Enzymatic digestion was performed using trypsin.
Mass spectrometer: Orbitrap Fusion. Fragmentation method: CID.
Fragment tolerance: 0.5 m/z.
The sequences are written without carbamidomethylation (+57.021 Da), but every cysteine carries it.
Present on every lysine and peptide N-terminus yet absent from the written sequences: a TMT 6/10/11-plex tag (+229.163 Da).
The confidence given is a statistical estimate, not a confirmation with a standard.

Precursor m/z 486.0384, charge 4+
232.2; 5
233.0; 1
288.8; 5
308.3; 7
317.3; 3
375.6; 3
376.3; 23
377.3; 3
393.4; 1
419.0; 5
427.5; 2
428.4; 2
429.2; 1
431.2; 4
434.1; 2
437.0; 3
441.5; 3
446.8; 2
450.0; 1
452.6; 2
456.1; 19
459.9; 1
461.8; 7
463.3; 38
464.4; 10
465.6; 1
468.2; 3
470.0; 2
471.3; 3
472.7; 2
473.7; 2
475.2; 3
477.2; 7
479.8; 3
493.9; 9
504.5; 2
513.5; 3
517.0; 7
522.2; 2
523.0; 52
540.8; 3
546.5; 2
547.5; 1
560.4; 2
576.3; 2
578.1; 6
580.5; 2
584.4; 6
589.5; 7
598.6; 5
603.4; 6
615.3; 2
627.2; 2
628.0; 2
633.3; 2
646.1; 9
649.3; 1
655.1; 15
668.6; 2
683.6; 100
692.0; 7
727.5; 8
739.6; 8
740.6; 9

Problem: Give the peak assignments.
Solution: y1 +K (376.3), y2 +S (463.3), b10++ (655.1), b11++ +G (683.6), b11+++ (456.1), b12+++ +I (493.9), b13+++ +S (523.0), b10-H2O++ (646.1), y1 isotope (377.3)

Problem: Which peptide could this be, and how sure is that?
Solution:
* VYAHHAVSTLGISK, secure, 99%

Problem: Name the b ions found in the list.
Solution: b10, b11, b12 and b13.

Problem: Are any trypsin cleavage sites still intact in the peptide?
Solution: Zero missed sites.

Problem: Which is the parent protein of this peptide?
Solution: Inactive hydroxysteroid dehydrogenase-like protein 1 (HSDL1, Q3SXM5), residues 274 to 287.